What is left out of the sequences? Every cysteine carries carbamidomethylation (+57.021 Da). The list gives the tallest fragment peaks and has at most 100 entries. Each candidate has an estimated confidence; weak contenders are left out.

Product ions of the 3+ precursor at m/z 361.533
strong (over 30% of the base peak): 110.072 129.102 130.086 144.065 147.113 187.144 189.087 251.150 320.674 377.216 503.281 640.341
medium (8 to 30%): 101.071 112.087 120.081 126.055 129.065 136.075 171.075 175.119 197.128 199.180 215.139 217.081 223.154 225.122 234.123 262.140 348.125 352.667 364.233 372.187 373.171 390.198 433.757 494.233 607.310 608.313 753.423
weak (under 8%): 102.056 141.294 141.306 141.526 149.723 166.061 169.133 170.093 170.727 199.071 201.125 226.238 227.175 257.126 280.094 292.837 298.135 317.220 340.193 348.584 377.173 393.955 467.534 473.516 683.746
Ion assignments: {"147.113": "y1 +K", "262.140": "y2 +D", "390.198": "y3 +Q", "503.281": "y4 +I", "640.341": "y5 +H", "320.674": "y5++", "753.423": "y6 +L", "377.216": "y6++", "433.757": "y7++ +I", "217.081": "b2 +DT", "129.102": "y1-H2O", "130.086": "y1-NH3", "372.187": "y3-H2O", "373.171": "y3-NH3", "199.071": "b2-H2O", "189.087": "a2", "187.144": "TI-CO internal", "197.128": "TI-H2O internal", "199.180": "IL-CO internal", "215.139": "TI internal", "223.154": "LH-CO internal", "227.175": "IL internal", "251.150": "LH internal", "364.233": "ILH internal", "494.233": "HIQD internal", "101.071": "immonium Q", "110.072": "immonium H"}
Putative peptide: DTILHIQDK (prob. 0.99)
Formula: C47H79N13O16
Monoisotopic mass: 1081.5768 Da
Intensity explained: 68%
Bonds covered: 7 of 8

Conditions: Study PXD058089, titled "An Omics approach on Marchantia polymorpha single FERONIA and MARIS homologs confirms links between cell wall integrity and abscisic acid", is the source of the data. The sample material stems from Marchantia polymorpha. Sample conditions: run type: fraction series; material: thallus with rhizoids; pooled conditions: Tak-1, Tak-2, Mpfer-1, Mpmri-1; extract: strong cation exchange fractionation; fraction: SCX fraction 6. The proteins underwent trypsin digestion. Acquired on Q Exactive Plus with HCD.